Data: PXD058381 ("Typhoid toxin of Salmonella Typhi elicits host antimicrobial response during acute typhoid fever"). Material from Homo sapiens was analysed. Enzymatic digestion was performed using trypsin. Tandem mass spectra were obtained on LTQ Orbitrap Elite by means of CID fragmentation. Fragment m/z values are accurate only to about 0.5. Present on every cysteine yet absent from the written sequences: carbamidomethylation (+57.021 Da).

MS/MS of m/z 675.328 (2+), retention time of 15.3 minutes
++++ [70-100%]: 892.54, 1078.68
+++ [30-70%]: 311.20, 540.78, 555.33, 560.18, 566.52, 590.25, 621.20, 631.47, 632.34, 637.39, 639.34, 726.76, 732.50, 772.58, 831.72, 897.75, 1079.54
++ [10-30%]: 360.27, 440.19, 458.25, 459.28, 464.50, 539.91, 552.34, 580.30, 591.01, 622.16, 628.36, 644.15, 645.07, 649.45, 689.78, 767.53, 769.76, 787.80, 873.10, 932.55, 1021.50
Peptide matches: {"[+27.9949]-AATGECTATVGKR": 0.90}
Elemental formula: C53H92N18O21S
Monoisotopic mass: 1348.6405 Da
Explained intensity: 33%
Bonds covered: 6 of 12
Precursor neutral mass: 1348.641 Da
Order not shown by the fragments: A1-T3, A8-V10, G11-R13
Explained peaks: 311.20 b4-H2O, 360.27 y3, 440.19 b5-H2O, 458.25 b5, 539.91 y10^2+, 631.47 y6, 732.50 y7, 892.54 y8, 1021.50 y9, 1078.68 y10, 1079.54 y10 M+1